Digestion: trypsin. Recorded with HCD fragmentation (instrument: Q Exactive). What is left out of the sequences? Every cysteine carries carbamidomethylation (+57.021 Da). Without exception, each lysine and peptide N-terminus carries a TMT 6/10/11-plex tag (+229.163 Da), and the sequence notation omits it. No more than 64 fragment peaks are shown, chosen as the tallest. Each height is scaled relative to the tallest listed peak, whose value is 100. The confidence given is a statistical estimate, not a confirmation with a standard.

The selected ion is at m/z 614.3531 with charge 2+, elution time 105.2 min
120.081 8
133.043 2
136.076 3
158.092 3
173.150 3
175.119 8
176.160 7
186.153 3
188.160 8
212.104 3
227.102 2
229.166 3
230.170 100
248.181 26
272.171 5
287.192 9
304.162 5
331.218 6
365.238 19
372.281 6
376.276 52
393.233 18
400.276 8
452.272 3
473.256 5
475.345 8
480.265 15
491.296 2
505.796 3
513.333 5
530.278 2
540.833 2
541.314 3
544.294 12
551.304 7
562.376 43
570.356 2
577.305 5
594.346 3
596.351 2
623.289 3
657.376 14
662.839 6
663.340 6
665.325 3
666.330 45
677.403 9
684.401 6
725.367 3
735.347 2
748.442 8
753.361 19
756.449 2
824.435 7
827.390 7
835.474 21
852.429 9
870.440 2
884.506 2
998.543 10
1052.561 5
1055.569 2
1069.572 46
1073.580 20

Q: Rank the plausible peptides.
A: TGYDSVK
Certainty: 95%

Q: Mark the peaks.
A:
230.170 → tag ion
376.276 → y1
666.330 → b4
562.376 → y3
753.361 → b5
852.429 → b6
677.403 → y4
475.345 → y2
551.304 → b3
824.435 → a6
331.218 → b1
725.367 → a5
136.076 → Imm-Y
735.347 → b5-H2O

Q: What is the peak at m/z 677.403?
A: m/z 677.403 is y4: the last 4 residues (DSVK), charge 1+.

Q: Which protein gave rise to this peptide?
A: TBC1 domain family member 14 (TBC1D14, Q9P2M4), residues 133 to 139.

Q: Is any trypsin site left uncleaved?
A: The peptide contains none.

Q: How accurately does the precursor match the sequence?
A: +0.3 ppm, based on a calculated m/z of 614.3529.